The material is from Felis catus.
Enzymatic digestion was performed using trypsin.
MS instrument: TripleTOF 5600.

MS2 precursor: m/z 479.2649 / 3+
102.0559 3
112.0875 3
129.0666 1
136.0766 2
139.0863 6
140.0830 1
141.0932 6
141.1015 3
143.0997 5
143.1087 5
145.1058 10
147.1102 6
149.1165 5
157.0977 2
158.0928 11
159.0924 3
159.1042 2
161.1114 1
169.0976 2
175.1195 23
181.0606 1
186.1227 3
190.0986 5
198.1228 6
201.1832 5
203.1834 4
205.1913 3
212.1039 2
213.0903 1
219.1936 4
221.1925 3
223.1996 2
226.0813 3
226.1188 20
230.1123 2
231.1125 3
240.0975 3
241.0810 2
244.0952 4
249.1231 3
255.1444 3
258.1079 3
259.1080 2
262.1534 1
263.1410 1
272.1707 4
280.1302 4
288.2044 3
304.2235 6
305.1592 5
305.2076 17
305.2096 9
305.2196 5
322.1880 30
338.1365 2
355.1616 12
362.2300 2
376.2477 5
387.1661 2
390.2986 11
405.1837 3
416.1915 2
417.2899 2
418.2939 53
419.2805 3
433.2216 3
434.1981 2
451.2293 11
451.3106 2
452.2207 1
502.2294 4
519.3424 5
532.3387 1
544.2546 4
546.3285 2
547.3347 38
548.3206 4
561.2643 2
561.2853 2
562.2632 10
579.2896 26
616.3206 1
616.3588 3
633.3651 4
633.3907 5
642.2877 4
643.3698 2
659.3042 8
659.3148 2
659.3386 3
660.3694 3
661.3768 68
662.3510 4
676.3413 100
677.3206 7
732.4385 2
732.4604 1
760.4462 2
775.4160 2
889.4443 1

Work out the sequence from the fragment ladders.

A precursor at m/z 479.2649 with charge 3+ means a neutral mass of 1434.773 Da.

Stepping through the y ions from the C-terminus, beginning from water plus a proton (19.018):
y1 175.1195: +156.1017 = R
y2 322.1880: +147.0685 = F
y3 451.2293: +129.0413 = E
y4 579.2896: +128.0603 = Q
y5 676.3413: +97.0517 = P
y6 775.4160: +99.0747 = V
y7 889.4443: +114.0283 = N
Final y -> MH+: 546.34 = a gap that could be E + L/I, after taking off the terminal +304.21

b-ion series, N-terminus onward, starting at 1.007 (a proton):
b1 418.2939: +417.2866 = L/I with the terminal +304.21
b2 547.3347: +129.0408 = E
b3 661.3768: +114.0421 = N
b4 760.4462: +99.0694 = V

Peptide: (+304.21)-IENVPQEFR | calculated mass: 1434.777 Da. The masses do not tell L from I, so that choice is not read from the ladders.

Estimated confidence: high, 99%
Labelled peaks:
ion	m/z
immonium E	102.06
immonium R-NH3	112.09
y1-NH3	158.09
y1	175.12
y3²⁺	226.12
int(QE-CO)	230.11
int(QE-H2O)	240.10
int(QE)	258.11
y2-NH3	305.16
tag ion	305.21
y2	322.19
int(PQE)	355.16
a1	390.30
b1	418.29
y3-H2O	433.22
y3-NH3	434.20
y3	451.23
int(PQEF)	502.23
a2	519.34
b2	547.33
y4-H2O	561.29
y4-NH3	562.26
y4	579.29
a3	633.39
b3-H2O	643.37
y5-NH3	659.31
b3	661.38
y5	676.34
a4	732.46
b4	760.45
y6	775.42
y7	889.44